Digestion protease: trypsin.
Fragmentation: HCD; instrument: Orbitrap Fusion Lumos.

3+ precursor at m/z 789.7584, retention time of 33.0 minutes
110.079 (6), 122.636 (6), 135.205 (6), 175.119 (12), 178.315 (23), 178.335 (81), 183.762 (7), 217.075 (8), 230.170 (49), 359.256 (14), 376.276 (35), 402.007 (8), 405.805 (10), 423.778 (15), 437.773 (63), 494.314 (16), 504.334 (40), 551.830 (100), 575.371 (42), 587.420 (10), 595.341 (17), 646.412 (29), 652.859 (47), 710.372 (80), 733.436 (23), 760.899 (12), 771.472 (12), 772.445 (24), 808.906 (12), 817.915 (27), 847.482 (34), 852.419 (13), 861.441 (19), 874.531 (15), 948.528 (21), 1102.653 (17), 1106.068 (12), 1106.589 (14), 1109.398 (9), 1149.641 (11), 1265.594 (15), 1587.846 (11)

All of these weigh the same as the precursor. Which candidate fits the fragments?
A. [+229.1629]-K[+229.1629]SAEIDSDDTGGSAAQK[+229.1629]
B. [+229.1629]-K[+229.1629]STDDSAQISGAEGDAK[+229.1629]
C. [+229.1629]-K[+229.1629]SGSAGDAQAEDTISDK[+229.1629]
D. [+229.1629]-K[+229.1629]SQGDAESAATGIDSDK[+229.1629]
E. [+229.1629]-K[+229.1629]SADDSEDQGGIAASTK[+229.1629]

[+229.1629]-K[+229.1629]SAEIDSDDTGGSAAQK[+229.1629] (A). Number of matched b and y ions: 19 for A, 2 for B, 2 for C, 3 for D and 2 for E.

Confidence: 0.99
Assignments: 376.276 y1, 504.334 y2, 575.371 y3, 646.412 y4, 733.436 y5, 847.482 y7, 948.528 y8, 587.420 b1, 874.531 b4, 437.773 b4^2, 494.314 b5^2, 1102.653 b6, 551.830 b6^2, 595.341 b7^2, 652.859 b8^2, 710.372 b9^2, 760.899 b10^2, 817.915 b12^2, 861.441 b13^2, 772.445 y6-18, 808.906 b12-18^2, 852.419 b13-18^2, 230.170 tag ion